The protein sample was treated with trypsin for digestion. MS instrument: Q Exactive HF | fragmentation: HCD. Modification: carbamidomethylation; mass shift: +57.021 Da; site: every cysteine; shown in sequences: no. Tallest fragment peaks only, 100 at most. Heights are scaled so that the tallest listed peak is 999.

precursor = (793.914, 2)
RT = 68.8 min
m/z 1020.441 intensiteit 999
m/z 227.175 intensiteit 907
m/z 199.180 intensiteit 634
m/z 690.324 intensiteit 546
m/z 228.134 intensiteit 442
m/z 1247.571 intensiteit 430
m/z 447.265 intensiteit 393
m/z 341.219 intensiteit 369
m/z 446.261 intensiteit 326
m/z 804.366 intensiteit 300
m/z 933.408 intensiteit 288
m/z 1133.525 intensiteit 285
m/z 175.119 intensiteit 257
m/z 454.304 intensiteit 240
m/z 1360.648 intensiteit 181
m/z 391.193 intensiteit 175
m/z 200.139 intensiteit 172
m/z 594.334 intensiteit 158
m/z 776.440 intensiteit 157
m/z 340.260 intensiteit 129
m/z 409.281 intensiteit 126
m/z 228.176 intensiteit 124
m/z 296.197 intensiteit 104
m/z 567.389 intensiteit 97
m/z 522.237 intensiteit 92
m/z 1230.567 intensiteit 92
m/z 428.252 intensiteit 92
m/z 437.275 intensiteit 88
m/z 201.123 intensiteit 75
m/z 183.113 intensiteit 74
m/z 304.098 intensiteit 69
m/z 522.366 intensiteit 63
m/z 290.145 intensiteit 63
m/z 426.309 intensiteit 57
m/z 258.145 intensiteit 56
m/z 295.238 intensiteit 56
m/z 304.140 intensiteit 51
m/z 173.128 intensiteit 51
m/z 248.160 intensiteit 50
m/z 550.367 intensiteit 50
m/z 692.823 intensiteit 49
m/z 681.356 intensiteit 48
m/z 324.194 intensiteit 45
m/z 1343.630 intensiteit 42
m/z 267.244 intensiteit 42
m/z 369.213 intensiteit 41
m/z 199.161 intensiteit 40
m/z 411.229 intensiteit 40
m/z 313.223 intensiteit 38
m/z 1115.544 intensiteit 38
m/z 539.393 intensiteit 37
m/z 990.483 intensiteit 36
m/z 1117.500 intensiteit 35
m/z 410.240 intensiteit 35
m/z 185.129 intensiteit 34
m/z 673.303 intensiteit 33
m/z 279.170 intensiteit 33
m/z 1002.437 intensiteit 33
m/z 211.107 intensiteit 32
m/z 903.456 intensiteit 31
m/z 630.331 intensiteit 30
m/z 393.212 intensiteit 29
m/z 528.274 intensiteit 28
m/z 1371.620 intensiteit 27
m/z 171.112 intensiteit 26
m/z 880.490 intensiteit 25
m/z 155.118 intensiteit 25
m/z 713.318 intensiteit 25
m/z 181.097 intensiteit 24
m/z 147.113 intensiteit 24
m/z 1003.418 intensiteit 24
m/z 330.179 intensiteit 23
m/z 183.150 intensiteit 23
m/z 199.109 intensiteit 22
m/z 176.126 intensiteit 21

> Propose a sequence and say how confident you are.
LLLNLSENPAMTDR
Probability: 0.99

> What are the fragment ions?
1020.441 y9, 227.175 b2, 199.180 a2, 690.324 y6, 228.134 int LN, 1247.571 y11, 341.219 int LLN, 804.366 y7, 933.408 y8, 1133.525 y10, 175.119 y1, 454.304 b4, 1360.648 y12, 391.193 y3, 200.139 int LN-CO, 340.260 b3, 567.389 b5, 522.237 y4, 428.252 int LNLS, 437.275 b4-NH3, 201.123 int LS, 183.113 int LS-H2O, 290.145 y2, 426.309 a4, 173.128 int LS-CO, 1343.630 y12-NH3, 539.393 a5, 673.303 y6-NH3, 1002.437 y9-H2O, 1003.418 y9-NH3

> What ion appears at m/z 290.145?
The peak at m/z 290.145 is assigned to y2, which represents the last 2 residues (DR), charge 1+.

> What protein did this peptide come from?
Armadillo repeat containing 10 (ARMC10, A0ABI0NM64), residues 206 to 219.